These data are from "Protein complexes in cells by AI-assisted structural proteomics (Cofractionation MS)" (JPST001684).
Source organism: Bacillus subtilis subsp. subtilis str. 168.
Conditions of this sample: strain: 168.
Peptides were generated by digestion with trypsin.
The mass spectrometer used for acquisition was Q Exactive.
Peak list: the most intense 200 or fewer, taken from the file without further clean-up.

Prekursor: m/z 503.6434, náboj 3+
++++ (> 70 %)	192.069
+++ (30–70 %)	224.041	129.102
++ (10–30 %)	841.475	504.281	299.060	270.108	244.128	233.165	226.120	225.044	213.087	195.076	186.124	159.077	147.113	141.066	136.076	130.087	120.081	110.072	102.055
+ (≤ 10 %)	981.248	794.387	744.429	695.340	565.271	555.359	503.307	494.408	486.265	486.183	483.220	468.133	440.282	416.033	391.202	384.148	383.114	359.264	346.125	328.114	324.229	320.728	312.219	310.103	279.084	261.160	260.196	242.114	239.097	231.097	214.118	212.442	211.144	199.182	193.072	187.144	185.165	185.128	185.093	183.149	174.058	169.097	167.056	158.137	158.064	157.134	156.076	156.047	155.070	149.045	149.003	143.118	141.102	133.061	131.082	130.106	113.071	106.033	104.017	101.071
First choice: KKQGILPDNGVVLK
Match confidence: 99%
Elemental formula: C68H121N19O19
Cleavages seen: 7 of 13
Protein: Phosphoglucomutase (pgcA, P18159)
Taxon: Bacillus subtilis
Order not fixed by the main ion series: Q3-I5, D8-V11
Annotated peaks: 147.113 = y1, 260.196 = y2, 359.264 = y3, 744.429 = y7, 841.475 = y8, 129.102 = b2^2, 555.359 = b5, 130.087 = y1-17, 101.071 = Q immonium